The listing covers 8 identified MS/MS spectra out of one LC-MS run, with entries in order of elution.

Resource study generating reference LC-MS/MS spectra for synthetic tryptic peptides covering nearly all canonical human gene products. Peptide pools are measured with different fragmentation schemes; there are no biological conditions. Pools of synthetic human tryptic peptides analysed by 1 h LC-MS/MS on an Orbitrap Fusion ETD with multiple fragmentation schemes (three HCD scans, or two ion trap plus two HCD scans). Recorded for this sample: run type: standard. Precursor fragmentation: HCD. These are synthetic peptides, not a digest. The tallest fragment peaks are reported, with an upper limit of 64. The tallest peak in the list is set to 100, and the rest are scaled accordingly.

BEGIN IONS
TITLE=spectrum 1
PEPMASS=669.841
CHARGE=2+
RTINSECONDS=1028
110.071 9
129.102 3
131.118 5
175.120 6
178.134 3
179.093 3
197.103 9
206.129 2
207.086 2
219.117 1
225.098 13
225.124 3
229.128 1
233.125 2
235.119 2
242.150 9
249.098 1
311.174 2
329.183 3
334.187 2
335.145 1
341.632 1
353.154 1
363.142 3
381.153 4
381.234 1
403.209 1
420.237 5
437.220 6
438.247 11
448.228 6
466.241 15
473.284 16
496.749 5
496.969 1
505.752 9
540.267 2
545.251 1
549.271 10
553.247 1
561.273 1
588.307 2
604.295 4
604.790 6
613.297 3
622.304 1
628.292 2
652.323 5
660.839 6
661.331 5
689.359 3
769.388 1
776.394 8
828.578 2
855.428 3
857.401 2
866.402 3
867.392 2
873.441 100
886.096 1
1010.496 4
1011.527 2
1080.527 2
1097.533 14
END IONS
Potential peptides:
  LQSHPSTDGGLAR - confident
PTMs: none
Molecular formula: C55H91N19O20
Monoisotopic mass: 1337.6688 Da
Matched intensity: 82%
Bond coverage: 9 of 12
Marked peaks: 110.071 imm(H), 175.120 y1+, 197.103 int SH-CO, 207.086 int SH-H2O, 225.098 int SH, 225.124 b2-NH3+, 229.128 y2-NH3+, 235.119 int HP, 242.150 b2+, 311.174 b3-H2O+, 329.183 b3+, 437.220 y9++, 438.247 a4+, 448.228 b4-H2O+, 466.241 b4+, 473.284 y5+, 496.749 y10-H2O++, 505.752 y10++, 540.267 y11-H2O++, 549.271 y11++, 588.307 y6+, 604.295 y12-H2O++, 604.790 y12-NH3++, 613.297 y12++, 660.839 prec-H2O++, 661.331 prec-NH3++, 689.359 y7+, 776.394 y8+, 855.428 y9-H2O+, 866.402 b8+, 873.441 y9+, 1010.496 y10+, 1097.533 y11+

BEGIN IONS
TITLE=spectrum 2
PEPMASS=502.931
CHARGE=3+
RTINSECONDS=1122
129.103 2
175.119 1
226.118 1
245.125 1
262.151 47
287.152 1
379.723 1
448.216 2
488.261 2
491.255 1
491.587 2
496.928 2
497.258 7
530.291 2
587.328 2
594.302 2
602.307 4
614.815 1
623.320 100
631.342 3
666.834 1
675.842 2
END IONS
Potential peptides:
  FRLQGRATEADSR - fairly confident
PTMs: none
Molecular formula: C62H103N23O21
Monoisotopic mass: 1505.7699 Da
Matched intensity: 91%
Bond coverage: 5 of 12
Marked peaks: 175.119 y1+, 245.125 y2-NH3+, 262.151 y2+, 287.152 b2-NH3+, 379.723 b6++, 448.216 y4+, 496.928 prec-H2O+++, 497.258 prec-NH3+++, 530.291 b9++, 602.307 y11++, 623.320 b11++, 666.834 b12++

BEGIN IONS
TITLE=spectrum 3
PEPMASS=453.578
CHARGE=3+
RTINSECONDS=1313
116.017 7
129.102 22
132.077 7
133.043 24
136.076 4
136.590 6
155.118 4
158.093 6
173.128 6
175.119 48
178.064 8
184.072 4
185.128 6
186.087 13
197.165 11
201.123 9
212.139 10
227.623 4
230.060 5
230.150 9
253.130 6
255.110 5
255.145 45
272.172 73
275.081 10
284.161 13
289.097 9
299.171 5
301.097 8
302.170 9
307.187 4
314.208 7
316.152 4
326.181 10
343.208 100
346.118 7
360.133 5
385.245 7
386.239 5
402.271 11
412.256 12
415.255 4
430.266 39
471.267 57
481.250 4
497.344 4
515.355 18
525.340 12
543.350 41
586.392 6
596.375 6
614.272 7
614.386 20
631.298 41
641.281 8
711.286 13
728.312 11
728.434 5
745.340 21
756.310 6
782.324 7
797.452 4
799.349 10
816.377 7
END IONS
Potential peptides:
  KTSLLANC(cam)QAPR - confident
PTMs: carbamidomethylation on C8
Molecular formula: C56H99N19O18S
Monoisotopic mass: 1357.7136 Da
Matched intensity: 84%
Bond coverage: 9 of 11
Marked peaks: 133.043 imm(C(cam)), 136.590 y2++, 158.093 y1-NH3+, 173.128 int SL-CO, 175.119 y1+, 185.128 int LA, 186.087 int AN, 201.123 int SL, 212.139 b2-H2O+, 227.623 y4-NH3++, 230.150 b2+, 255.145 y2-NH3+, 272.172 y2+, 275.081 int NC(cam), 284.161 int TSL-H2O, 289.097 int C(cam)Q, 299.171 b3-H2O+, 302.170 int TSL, 314.208 int SLL, 316.152 y5++, 326.181 y3-NH3+, 343.208 y3+, 346.118 int ANC(cam), 360.133 int C(cam)QA, 385.245 int SLLA, 402.271 a4+, 412.256 b4-H2O+, 415.255 int TSLL, 430.266 b4+, 471.267 y4+, 515.355 a5+, 525.340 b5-H2O+, 543.350 b5+, 586.392 a6+, 596.375 b6-H2O+, 614.272 y5-NH3+, 614.386 b6+, 631.298 y5+, 728.312 y6-NH3+, 728.434 b7+, 745.340 y6+, 799.349 y7-NH3+, 816.377 y7+

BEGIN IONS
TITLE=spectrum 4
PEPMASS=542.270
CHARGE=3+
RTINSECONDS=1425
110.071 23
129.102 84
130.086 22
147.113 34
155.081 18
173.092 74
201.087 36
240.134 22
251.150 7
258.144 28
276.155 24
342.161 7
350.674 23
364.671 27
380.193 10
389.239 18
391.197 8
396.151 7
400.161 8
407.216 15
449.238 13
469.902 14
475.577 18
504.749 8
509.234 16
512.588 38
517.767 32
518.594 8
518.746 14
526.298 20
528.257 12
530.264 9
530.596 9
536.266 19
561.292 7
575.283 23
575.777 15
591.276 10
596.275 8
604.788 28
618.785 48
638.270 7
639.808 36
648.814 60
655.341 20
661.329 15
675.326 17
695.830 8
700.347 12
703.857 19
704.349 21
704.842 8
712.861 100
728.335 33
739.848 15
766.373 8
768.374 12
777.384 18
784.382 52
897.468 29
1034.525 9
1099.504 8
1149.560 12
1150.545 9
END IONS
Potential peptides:
  AEKFDHLEEHLEK - confident
PTMs: none
Molecular formula: C72H109N19O24
Monoisotopic mass: 1623.7893 Da
Matched intensity: 79%
Bond coverage: 12 of 12
Marked peaks: 110.071 imm(H), 129.102 y1-H2O+, 130.086 y1-NH3+, 147.113 y1+, 173.092 a2+, 201.087 b2+, 251.150 int HL, 258.144 y2-H2O+, 276.155 y2+, 364.671 b6++, 380.193 int HLE, 389.239 y3+, 391.197 int KFD, 396.151 int EEH, 400.161 int FDH, 449.238 y7++, 475.577 y11+++, 509.234 int HLEE, 517.767 y8++, 518.594 y12+++, 526.298 y4+, 528.257 int KFDH, 536.266 prec-H2O+++, 575.283 y9++, 591.276 b5+, 618.785 b10++, 639.808 y10-H2O++, 648.814 y10++, 655.341 y5+, 675.326 b11++, 703.857 y11-H2O++, 704.349 y11-NH3++, 712.861 y11++, 728.335 b6+, 739.848 b12++, 766.373 y6-H2O+, 768.374 y12-H2O++, 777.384 y12++, 784.382 y6+, 897.468 y7+, 1034.525 y8+, 1099.504 b9+, 1149.560 y9+

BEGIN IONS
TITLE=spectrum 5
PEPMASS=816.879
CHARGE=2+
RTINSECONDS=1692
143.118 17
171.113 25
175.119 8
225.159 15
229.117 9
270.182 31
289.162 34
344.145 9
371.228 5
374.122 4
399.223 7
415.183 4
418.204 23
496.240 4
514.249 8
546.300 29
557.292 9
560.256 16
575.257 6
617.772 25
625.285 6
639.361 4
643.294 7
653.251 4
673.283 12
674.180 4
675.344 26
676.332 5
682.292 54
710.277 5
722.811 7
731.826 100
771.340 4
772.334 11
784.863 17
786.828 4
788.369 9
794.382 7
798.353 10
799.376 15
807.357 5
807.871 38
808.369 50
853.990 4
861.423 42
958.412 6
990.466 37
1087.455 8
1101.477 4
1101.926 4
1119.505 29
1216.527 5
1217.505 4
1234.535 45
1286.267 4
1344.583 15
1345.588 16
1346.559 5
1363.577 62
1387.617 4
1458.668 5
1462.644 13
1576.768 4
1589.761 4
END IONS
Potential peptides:
  GLVEDEEWEKENR - confident
PTMs: none
Molecular formula: C69H105N19O27
Monoisotopic mass: 1631.7427 Da
Matched intensity: 85%
Bond coverage: 12 of 12
Marked peaks: 143.118 a2+, 171.113 b2+, 175.119 y1+, 229.117 int VE, 270.182 b3+, 289.162 y2+, 344.145 int VED, 371.228 a4+, 374.122 int EDE, 399.223 b4+, 418.204 y3+, 496.240 b5-H2O+, 514.249 b5+, 546.300 y4+, 560.256 y8++, 617.772 y9++, 625.285 b6-H2O+, 643.294 b6+, 673.283 y10-H2O++, 675.344 y5+, 682.292 y10++, 731.826 y11++, 772.334 b7+, 788.369 y12++, 807.871 prec-H2O++, 808.369 prec-NH3++, 861.423 y6+, 958.412 b8+, 990.466 y7+, 1087.455 b9+, 1119.505 y8+, 1216.527 y9-H2O+, 1217.505 y9-NH3+, 1234.535 y9+, 1344.583 b11+, 1345.588 b11+ isotope, 1346.559 y10-NH3+, 1363.577 y10+, 1462.644 y11+

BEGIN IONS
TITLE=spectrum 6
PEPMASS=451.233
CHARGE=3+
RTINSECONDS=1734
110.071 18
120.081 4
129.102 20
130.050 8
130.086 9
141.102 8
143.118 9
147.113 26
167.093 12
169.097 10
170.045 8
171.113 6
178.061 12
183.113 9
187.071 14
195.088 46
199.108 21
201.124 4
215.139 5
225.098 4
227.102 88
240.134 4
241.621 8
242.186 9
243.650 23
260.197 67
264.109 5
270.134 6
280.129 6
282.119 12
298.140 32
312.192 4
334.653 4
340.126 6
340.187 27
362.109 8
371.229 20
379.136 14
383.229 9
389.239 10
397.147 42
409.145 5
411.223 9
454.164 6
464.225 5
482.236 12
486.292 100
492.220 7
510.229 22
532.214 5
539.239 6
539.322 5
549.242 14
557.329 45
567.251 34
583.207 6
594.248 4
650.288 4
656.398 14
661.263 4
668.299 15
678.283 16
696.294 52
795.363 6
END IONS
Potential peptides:
  GHSDLGEVAPEIK - confident
PTMs: none
Molecular formula: C58H94N16O21
Monoisotopic mass: 1350.6779 Da
Matched intensity: 87%
Bond coverage: 11 of 12
Marked peaks: 110.071 imm(H), 129.102 y1-H2O+, 130.086 y1-NH3+, 141.102 int AP-CO, 143.118 int LG-CO, 147.113 y1+, 167.093 a2+, 169.097 int AP, 171.113 int LG, 187.071 int GE, 195.088 b2+, 199.108 int PE-CO, 225.098 int HS, 227.102 int PE, 242.186 y2-H2O+, 243.650 y4++, 260.197 y2+, 264.109 b3-H2O+, 280.129 int APE-H2O, 282.119 b3+, 298.140 int APE, 340.126 int HSD, 340.187 int PEI, 371.229 y3-H2O+, 379.136 b4-H2O+, 389.239 y3+, 397.147 b4+, 411.223 int APEI, 482.236 a5+, 486.292 y4+, 492.220 b5-H2O+, 510.229 b5+, 539.322 y5-H2O+, 549.242 b6-H2O+, 557.329 y5+, 567.251 b6+, 656.398 y6+, 668.299 a7+, 678.283 b7-H2O+, 696.294 b7+, 795.363 b8+

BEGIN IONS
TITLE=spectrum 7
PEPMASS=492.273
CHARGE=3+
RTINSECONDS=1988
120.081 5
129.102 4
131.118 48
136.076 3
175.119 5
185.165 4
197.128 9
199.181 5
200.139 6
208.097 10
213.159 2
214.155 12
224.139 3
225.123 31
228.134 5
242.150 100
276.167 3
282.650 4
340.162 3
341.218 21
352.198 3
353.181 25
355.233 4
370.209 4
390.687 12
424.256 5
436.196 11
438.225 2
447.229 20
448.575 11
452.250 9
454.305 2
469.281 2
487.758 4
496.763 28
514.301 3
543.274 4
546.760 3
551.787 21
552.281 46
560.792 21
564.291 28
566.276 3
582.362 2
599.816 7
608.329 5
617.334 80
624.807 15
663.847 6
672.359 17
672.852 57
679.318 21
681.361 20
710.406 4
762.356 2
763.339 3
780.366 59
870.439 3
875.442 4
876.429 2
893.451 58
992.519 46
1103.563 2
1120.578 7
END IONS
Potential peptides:
  LQLQVLTDKC(cam)TR - confident
PTMs: carbamidomethylation on C10
Molecular formula: C62H111N19O20S
Monoisotopic mass: 1473.7973 Da
Matched intensity: 81%
Bond coverage: 11 of 11
Marked peaks: 175.119 y1+, 185.165 int VL-CO, 200.139 int QV-CO, 213.159 int VL, 214.155 a2+, 224.139 b2-H2O+, 225.123 b2-NH3+, 228.134 int QV, 242.150 b2+, 276.167 y2+, 282.650 y4++, 340.162 y5++, 341.218 int LQV, 355.233 b3+, 370.209 int QLQ, 390.687 y6++, 436.196 y3+, 438.225 y7-H2O++, 447.229 y7++, 454.305 int LQVL, 487.758 y8-H2O++, 496.763 y8++, 551.787 y9-H2O++, 552.281 y9-NH3++, 560.792 y9++, 564.291 y4+, 582.362 b5+, 608.329 y10-H2O++, 617.334 y10++, 672.359 y11-H2O++, 672.852 y11-NH3++, 679.318 y5+, 681.361 y11++, 762.356 y6-H2O+, 763.339 y6-NH3+, 780.366 y6+, 875.442 y7-H2O+, 876.429 y7-NH3+, 893.451 y7+, 992.519 y8+, 1120.578 y9+

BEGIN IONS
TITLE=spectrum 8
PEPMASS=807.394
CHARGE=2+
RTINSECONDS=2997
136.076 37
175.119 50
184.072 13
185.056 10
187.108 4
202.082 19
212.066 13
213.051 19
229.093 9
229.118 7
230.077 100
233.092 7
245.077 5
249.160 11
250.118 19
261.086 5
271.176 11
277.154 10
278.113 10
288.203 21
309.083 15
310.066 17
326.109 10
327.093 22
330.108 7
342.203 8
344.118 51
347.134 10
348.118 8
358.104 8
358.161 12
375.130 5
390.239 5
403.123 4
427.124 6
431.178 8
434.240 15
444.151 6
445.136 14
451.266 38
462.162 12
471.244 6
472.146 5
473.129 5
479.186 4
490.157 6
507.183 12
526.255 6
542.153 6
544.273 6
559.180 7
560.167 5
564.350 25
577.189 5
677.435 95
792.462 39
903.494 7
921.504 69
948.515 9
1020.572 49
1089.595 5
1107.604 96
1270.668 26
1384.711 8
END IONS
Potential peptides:
  NDNYSVEDLLYIR - confident
PTMs: none
Molecular formula: C71H108N18O25
Monoisotopic mass: 1612.7733 Da
Matched intensity: 82%
Bond coverage: 11 of 12
Marked peaks: 136.076 imm(Y), 175.119 y1+, 187.108 int SV, 202.082 a2+, 212.066 b2-H2O+, 213.051 b2-NH3+, 229.118 int VE, 230.077 b2+, 245.077 int ED, 249.160 int LY-CO, 250.118 int NY-CO, 271.176 y2-NH3+, 277.154 int LY, 278.113 int NY, 288.203 y2+, 326.109 b3-H2O+, 327.093 b3-NH3+, 342.203 int DLL, 344.118 b3+, 358.161 int EDL, 390.239 int LLY, 431.178 int SVED, 434.240 y3-NH3+, 451.266 y3+, 471.244 int EDLL, 479.186 a4+, 490.157 b4-NH3+, 507.183 b4+, 564.350 y4+, 577.189 b5-NH3+, 677.435 y5+, 792.462 y6+, 903.494 y7-H2O+, 921.504 y7+, 1020.572 y8+, 1089.595 y9-H2O+, 1107.604 y9+, 1270.668 y10+, 1384.711 y11+